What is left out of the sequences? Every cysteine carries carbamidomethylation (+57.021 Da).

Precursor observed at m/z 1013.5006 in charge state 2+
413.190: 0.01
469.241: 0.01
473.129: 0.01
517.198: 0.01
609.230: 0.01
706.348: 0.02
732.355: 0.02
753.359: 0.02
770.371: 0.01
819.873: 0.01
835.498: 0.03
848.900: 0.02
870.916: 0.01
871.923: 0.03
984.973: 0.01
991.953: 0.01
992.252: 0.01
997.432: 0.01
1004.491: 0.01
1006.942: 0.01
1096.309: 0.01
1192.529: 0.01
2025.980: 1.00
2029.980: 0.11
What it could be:
  VWTTGAHYCDYGILLTR (prob. 60%)
Fragment ions:
835.498: y7
870.916: y15++
753.359: b7
732.355: y12-H2O++
1004.491: precursor-H2O++
2025.980: precursor

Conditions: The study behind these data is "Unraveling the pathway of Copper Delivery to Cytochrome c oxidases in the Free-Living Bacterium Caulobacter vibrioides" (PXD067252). organism=Caulobacter vibrioides NA1000. Sample conditions: strain: NA1000; material: whole cells. The digestion used trypsin. The measurements were made on timsTOF Pro.